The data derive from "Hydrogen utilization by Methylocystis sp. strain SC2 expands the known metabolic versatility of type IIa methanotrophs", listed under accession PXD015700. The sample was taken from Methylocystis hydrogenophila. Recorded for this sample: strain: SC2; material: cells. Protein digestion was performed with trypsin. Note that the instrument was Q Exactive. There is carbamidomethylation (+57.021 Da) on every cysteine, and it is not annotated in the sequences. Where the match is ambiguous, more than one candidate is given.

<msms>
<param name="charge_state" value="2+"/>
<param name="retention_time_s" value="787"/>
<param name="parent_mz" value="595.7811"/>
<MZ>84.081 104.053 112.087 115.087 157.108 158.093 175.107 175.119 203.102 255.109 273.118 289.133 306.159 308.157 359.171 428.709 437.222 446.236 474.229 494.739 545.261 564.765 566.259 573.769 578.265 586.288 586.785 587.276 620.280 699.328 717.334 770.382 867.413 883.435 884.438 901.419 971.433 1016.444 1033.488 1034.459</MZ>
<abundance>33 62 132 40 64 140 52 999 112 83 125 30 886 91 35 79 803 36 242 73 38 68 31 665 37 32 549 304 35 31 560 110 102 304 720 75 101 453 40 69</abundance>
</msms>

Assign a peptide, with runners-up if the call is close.
TTDRPAGAMDR
Est. probability: 99%
Not ruled out: n/a

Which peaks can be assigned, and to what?
Imm-M	104.053
Imm-R-NH3	112.087
y1-H2O	157.108
y1-NH3	158.093
a2	175.107
y1	175.119
b2	203.102
y2-NH3	273.118
y7^2	359.171
y8-NH3^2	428.709
y8^2	437.222
a4	446.236
b4	474.229
y9^2	494.739
y10^2	545.261
parent-H2O^2	586.785
parent-NH3^2	587.276
y6	620.280
y7	717.334
b8	770.382
b9	901.419
y9-NH3	971.433
b10	1016.444